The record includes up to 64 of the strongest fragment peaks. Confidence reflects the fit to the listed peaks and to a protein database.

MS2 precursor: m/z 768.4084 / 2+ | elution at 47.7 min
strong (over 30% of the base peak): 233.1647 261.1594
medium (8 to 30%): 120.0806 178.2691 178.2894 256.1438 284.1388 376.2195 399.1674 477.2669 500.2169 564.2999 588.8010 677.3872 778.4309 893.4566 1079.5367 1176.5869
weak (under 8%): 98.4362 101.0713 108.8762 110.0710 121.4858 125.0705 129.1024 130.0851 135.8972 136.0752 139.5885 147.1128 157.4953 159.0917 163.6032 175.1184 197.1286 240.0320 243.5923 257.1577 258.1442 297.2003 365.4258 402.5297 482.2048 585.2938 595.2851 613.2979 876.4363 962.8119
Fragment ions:
y1 +K 147.11
y3 +TQ 376.22
y4 +T 477.27
y5 +S 564.30
y6 +L 677.39
y7 +T 778.43
y8 +D 893.46
y9 +W 1079.54
y10 +P 1176.59
y10^2 588.80
b2 +FI 261.16
y1-18 129.10
y1-17 130.09
y2-17 258.14
y8-17 876.44
a2 233.16
int. VP 197.13
int. PW-28 256.14
int. PW 284.14
int. PWD 399.17
int. PWDT 500.22
int. PWDTL 613.30
Q immonium 101.07
F immonium 120.08
W immonium 159.09
Rank 1: FIVPWDTLSTTQK, confident
Mods: none; Formula: C72H110N16O21; Calculated mass: 1534.8031 Da; Share of listed intensity explained: 79%; Backbone bonds with an ion: 10 of 12; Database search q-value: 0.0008; Protein's organism: Homo sapiens; Order not fixed by the main ion series: F1-I2, T11-Q12

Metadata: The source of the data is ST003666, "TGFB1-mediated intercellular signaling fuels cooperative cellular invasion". The sample derives from Homo sapiens. Conditions of this sample: material: conditioned medium; strain: follower subpopulation. Proteolytic enzyme: trypsin. How were the spectra acquired? On Thermo Orbitrap Fusion Lumos Tribrid, using HCD.